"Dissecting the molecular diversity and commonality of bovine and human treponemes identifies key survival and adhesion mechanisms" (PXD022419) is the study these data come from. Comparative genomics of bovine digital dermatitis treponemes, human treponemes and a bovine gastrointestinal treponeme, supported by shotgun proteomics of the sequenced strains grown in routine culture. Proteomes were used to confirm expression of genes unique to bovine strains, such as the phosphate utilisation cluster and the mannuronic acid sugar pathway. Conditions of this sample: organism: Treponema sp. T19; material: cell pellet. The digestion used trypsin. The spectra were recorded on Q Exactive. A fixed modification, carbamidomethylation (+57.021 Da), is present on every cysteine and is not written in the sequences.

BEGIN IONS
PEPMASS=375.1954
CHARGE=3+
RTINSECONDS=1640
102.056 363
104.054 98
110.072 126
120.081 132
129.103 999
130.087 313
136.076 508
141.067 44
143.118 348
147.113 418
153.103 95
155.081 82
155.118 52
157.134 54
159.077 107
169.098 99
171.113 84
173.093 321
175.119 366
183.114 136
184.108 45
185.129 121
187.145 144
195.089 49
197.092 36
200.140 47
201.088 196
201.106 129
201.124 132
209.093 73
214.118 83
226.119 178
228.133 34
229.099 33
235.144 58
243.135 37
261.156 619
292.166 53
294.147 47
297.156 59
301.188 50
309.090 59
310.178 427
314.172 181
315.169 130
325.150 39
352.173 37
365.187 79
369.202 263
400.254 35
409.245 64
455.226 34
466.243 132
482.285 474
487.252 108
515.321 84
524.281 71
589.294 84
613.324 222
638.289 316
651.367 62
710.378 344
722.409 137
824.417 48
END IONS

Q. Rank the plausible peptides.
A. AEVNPMLGHR (confidence 99%)

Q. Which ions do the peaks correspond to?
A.
482.285  y4
175.119  y1
102.056  E immonium
710.378  y6
173.093  a2
369.202  y3
613.324  y5
201.088  b2
110.072  H immonium
104.054  M immonium
824.417  y7
352.173  y3-NH3

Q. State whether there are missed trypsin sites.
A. Count: 0.

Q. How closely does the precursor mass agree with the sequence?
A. The calculated m/z comes out at 375.1941, for an error of +3.5 ppm.

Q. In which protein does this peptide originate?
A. Pyruvate, phosphate dikinase (HMPREF9195_01616, A0AA87NSD1, Treponema medium), residues 651 to 660.

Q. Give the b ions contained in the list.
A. b2.